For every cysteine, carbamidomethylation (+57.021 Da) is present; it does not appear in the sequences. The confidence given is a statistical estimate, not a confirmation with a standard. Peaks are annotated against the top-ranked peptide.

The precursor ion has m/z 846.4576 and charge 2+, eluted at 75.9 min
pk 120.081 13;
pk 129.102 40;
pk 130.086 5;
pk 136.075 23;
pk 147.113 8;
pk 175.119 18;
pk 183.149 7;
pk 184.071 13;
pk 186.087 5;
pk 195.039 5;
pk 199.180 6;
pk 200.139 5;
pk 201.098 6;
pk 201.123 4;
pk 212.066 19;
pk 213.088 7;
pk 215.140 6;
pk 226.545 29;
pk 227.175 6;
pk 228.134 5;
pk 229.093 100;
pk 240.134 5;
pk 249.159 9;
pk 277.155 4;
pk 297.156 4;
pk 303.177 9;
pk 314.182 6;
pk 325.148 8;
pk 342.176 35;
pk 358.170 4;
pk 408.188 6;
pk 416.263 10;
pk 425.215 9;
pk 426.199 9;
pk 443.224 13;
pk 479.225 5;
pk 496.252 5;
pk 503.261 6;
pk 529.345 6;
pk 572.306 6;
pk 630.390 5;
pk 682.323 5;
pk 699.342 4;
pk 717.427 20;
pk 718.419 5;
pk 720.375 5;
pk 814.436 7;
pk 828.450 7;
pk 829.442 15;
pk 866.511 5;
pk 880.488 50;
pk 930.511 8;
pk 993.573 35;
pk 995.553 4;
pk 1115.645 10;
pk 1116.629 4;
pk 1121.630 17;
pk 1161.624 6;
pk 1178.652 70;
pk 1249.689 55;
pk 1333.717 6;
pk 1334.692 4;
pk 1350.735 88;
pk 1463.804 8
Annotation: 136.075 -> Y immonium, 175.119 -> y1+, 186.087 -> internal-GQ, 199.180 -> internal-II-CO, 200.139 -> internal-NI-CO, 201.098 -> a2+, 212.066 -> b2-NH3+, 215.140 -> internal-IT, 227.175 -> internal-II, 228.134 -> internal-NI, 229.093 -> b2+, 249.159 -> internal-IY-CO, 277.155 -> internal-IY, 303.177 -> y2+, 314.182 -> a3+, 325.148 -> b3-NH3+, 342.176 -> b3+, 358.170 -> internal-TAGQ, 416.263 -> y3+, 425.215 -> b4-H2O+, 426.199 -> b4-NH3+, 443.224 -> b4+, 496.252 -> b5-H2O+, 529.345 -> y4+, 630.390 -> y5+, 699.342 -> b7+, 717.427 -> y6+, 880.488 -> y7+, 993.573 -> y8+, 1121.630 -> y9+, 1161.624 -> y10-NH3+, 1178.652 -> y10+, 1249.689 -> y11+, 1333.717 -> y12-NH3+, 1350.735 -> y12+
Best hit: NNITAGQIYSTIIQR
Estimated confidence: 99%
Elemental formula: C73H122N22O24
Calculated monoisotopic mass: 1690.9002 Da
Share of listed intensity explained: 73%
Cleavages seen: 13 of 14
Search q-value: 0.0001
Protein match: CTP synthase (pyrG, H9UB52)
Species: Fervidobacterium pennivorans
Residues the ladder does not order: none

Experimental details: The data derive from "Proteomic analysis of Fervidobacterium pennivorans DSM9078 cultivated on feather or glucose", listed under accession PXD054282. Sampled organism(s): Fervidobacterium pennivorans DSM 9078. Recorded for this sample: strain: DSM 9078; genome: CP003260. Digestion protease: trypsin. The mass spectrometer was Orbitrap Exploris 480.